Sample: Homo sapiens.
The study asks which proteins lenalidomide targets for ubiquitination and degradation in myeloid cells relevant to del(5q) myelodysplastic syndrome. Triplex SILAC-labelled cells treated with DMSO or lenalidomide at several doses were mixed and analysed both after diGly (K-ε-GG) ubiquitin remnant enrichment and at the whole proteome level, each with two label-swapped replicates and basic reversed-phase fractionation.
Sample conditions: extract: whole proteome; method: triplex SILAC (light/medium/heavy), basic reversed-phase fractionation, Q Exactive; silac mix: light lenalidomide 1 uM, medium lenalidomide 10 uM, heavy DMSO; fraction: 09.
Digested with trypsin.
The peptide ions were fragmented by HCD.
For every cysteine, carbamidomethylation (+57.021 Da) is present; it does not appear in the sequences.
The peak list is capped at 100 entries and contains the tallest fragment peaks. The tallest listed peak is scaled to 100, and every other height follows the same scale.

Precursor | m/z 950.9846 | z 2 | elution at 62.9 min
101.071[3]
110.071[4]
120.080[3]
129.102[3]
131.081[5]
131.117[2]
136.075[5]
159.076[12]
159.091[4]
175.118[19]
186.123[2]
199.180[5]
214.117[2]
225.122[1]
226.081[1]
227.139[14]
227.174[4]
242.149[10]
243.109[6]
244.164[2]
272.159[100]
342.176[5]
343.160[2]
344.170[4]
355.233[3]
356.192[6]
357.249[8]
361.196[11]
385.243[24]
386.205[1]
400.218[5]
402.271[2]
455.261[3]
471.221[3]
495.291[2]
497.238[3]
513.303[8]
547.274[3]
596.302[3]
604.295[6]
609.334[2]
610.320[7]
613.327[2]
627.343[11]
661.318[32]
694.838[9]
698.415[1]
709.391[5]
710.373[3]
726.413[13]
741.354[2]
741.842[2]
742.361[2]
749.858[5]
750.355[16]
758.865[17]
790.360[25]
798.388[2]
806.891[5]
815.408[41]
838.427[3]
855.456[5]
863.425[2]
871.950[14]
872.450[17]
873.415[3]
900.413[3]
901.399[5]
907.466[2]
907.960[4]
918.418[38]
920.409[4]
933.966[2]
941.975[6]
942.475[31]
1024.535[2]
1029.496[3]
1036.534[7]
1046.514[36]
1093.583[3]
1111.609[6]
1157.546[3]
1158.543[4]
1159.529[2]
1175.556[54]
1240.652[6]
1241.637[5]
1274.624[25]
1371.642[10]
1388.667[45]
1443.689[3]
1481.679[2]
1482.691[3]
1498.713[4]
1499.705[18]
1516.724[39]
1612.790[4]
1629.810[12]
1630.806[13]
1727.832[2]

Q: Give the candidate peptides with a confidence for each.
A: SAIIQNVEKQEGGWWR
Confidence: very high, 99%
Runners-up: none found

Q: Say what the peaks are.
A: 101.071 -> Q immonium, 131.081 -> a2, 159.076 -> b2, 159.091 -> W immonium, 175.118 -> y1, 186.123 -> int NV-CO, 199.180 -> int II-CO, 214.117 -> int NV, 227.174 -> int II, 242.149 -> int IQ, 243.109 -> int QN, 244.164 -> a3, 272.159 -> b3, 342.176 -> int QNV, 343.160 -> int NVE, 344.170 -> y2-NH3, 355.233 -> int IIQ, 356.192 -> int IQN, 357.249 -> a4, 361.196 -> y2, 385.243 -> b4, 386.205 -> int EKQ, 455.261 -> int IQNV, 471.221 -> int QNVE, 495.291 -> b5-H2O, 513.303 -> b5, 547.274 -> y3, 604.295 -> y4, 609.334 -> b6-H2O, 610.320 -> b6-NH3, 627.343 -> b6, 661.318 -> y5, 694.838 -> y11^2, 698.415 -> a7, 709.391 -> b7-NH3, 726.413 -> b7, 749.858 -> y12-H2O^2, 750.355 -> y12-NH3^2, 758.865 -> y12^2, 790.360 -> y6, 806.891 -> y13-NH3^2, 815.408 -> y13^2, 838.427 -> b8-NH3, 855.456 -> b8, 871.950 -> y14^2, 872.450 -> y14^2 iso1, 900.413 -> y7-H2O, 901.399 -> y7-NH3, 907.466 -> y15^2, 907.960 -> y15^2 iso1, 918.418 -> y7, 941.975 -> parent-H2O^2, 942.475 -> parent-NH3^2, 1029.496 -> y8-NH3, 1046.514 -> y8, 1111.609 -> b10, 1157.546 -> y9-H2O, 1158.543 -> y9-H2O iso1, 1175.556 -> y9, 1240.652 -> b11, 1274.624 -> y10, 1371.642 -> y11-NH3, 1388.667 -> y11, 1498.713 -> y12-H2O, 1499.705 -> y12-NH3, 1516.724 -> y12, 1612.790 -> y13-NH3, 1629.810 -> y13, 1630.806 -> y13 iso1

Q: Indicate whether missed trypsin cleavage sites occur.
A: 1 altogether: after K9.

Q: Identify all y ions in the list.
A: y1, y2, y3, y4, y5, y6, y7, y8, y9, y10, y11, y12, y13, y14 and y15.

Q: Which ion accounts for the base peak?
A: The annotation at m/z 272.159 is b3, which stands for the first 3 residues (SAI), charge 1+.